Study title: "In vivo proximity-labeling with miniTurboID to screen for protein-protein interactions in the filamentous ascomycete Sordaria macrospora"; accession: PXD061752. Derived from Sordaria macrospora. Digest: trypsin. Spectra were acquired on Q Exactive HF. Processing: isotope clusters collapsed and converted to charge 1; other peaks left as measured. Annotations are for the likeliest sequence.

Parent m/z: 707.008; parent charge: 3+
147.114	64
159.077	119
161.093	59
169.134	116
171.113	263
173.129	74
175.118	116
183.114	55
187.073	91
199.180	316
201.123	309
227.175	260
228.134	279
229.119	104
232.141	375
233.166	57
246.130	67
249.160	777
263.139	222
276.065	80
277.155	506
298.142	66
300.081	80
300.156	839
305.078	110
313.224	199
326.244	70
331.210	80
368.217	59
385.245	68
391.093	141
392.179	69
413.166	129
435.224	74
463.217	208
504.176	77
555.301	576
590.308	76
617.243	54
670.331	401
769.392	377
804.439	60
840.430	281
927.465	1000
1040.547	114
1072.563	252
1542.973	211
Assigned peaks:
y_1 +R 175.118
y_2 +G 232.141
y_3 +V 331.210
y_5 +SH 555.301
y_6 +D 670.331
y_7 +V 769.392
y_8 +A 840.430
y_9 +S 927.465
y_10 +L 1040.547
b_2 +AD 187.073
b_3 +I 300.156
b_4 +Y 463.217
a_2 159.077
a_4 435.224
internal AV 171.113
internal LS-CO 173.129
internal LS-H2O 183.114
internal LL-CO 199.180
internal LS 201.123
internal LL 227.175
internal DI 229.119
internal IY-CO 249.160
internal DC(+57.02) 276.065
internal IY 277.155
internal DDC(+57.02) 391.093
internal DIY 392.179
internal LDDC(+57.02) 504.176
Potential peptides:
- ADIYLLDDC(+57.02)LSAVDSHVGR (confident, 99%)
Chemical formula: C90H143N25O32S | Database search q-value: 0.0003 | Organism: Sordaria macrospora | Precursor neutral mass: 2118.002 Da